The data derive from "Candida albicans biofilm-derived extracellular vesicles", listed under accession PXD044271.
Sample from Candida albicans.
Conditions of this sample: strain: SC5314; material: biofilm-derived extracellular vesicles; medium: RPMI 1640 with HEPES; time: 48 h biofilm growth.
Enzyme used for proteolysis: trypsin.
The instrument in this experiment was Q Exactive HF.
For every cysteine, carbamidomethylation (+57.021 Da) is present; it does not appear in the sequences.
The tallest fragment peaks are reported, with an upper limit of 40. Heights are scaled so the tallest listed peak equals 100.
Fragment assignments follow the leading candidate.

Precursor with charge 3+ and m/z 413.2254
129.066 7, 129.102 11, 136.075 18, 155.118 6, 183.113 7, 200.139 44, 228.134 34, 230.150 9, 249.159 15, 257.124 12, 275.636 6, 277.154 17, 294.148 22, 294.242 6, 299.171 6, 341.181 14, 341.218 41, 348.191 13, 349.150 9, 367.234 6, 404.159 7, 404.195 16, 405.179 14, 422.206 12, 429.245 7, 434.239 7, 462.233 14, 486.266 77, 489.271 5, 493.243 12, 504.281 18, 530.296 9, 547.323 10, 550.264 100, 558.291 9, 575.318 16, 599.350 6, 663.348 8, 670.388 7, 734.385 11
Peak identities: y5 at 550.264 | b4-H2O at 486.266 | a2 at 200.139 | b3 at 341.218 | b2 at 228.134 | y2 at 294.148 | b4 at 504.281 | imm. Y at 136.075 | int. LY at 277.154 | y3-H2O at 404.195 | b5 at 575.318 | int. LY-CO at 249.159 | y3-NH3 at 405.179 | int. LYA at 348.191 | int. GAQ at 257.124 | y4 at 493.243 | y3 at 422.206 | y1-H2O at 129.102 | y7 at 734.385 | a5 at 547.323 | b5-NH3 at 558.291 | y2-CH4SO at 230.150 | y6 at 663.348 | b6-H2O at 670.388 | y4-CH4SO at 429.245 | int. GA at 129.066 | int. GAQM[+15.9949] at 404.159 | y6-CH4SO at 599.350 | y5++ at 275.636
Interpretation: NILYAIGAQM[+15.9949]K [0.99]
Modified residues: oxidation on M10 | Formula: C55H92N14O16S | Theoretical neutral mass: 1236.6536 Da | Error: +0.6 ppm | Protein's organism: Candida albicans | Measured neutral mass: 1236.654 Da | Order not fixed by the main ion series: N1-I2, M10-K11